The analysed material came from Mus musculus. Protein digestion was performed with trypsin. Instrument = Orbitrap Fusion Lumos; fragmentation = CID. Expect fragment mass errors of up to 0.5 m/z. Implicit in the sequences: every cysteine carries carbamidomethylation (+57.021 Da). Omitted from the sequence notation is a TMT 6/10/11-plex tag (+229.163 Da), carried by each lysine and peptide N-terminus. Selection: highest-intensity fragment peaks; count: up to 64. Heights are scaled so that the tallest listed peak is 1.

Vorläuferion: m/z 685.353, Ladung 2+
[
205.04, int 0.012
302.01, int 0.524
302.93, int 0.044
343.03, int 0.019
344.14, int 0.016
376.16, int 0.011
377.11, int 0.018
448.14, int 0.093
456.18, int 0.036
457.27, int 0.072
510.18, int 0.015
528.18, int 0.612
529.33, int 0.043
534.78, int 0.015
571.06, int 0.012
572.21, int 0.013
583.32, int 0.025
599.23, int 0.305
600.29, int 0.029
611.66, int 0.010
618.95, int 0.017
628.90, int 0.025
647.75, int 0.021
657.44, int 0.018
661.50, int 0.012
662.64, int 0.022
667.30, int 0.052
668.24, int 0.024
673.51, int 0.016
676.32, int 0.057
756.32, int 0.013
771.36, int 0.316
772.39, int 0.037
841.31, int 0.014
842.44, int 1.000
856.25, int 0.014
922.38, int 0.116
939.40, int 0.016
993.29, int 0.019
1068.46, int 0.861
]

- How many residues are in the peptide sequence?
  Residue count: 10.

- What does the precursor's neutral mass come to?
  1368.691 Da, i.e. (m/z − 1.00728) × 2.

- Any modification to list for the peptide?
  No modification to report.

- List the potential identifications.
  FAPPEAPEPW
Estimated probability: 99%

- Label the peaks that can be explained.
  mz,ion
842.44,b6
1068.46,b8
528.18,y4
302.01,y2
771.36,b5
599.23,y5
922.38,y8
448.14,b2
676.32,prec-H2O++
529.33,y4 13C
772.39,b5 13C
600.29,y5 13C
939.40,b7
205.04,y1